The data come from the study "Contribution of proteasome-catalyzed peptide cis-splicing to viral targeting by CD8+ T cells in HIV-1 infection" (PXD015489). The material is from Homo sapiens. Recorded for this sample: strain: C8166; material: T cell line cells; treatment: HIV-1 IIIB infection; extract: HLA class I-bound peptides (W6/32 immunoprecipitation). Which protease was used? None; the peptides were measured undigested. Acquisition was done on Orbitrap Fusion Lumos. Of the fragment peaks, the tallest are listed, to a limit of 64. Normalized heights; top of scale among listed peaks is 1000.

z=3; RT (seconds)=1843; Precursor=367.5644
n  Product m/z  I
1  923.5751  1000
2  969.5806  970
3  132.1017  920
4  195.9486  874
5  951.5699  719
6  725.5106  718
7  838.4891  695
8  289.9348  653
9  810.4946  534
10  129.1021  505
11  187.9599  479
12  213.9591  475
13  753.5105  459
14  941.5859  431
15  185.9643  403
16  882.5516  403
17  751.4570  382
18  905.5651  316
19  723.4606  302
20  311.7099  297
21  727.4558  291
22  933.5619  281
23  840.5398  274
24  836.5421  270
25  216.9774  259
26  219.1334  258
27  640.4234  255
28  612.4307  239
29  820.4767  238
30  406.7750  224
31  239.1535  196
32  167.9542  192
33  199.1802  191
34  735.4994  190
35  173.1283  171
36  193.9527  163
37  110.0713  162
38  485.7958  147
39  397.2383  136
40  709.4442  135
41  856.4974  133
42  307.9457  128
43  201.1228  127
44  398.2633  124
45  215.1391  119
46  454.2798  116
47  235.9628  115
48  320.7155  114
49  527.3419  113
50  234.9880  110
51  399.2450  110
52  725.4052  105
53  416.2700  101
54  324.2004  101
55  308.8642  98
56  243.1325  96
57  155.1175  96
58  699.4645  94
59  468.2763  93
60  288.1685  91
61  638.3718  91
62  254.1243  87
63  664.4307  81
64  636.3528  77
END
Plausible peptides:
1. NRKKLIESL: secure, 99%
Formula: C48H89N15O14
Calculated mass: 1099.6713 Da
Precursor error: +0.0 ppm
Bonds covered: 6 of 8
Protein: WD repeat and coiled-coil-containing protein (WDCP, Q9H6R7)
Protein positions: 459-467
Protein's organism: Homo sapiens
Neutral mass: 1099.671 Da
Identified fragments: 132.1017: y1, 219.1334: y2, 399.2450: b3, 527.3419: b4, 640.4234: b5, 320.7155: b5++, 753.5105: b6, 882.5516: b7, 969.5806: b8, 201.1228: y2-H2O, 254.1243: b2-NH3, 311.7099: b5-H2O++, 735.4994: b6-H2O, 951.5699: b8-H2O, 612.4307: a5, 725.5106: a6, 941.5859: a8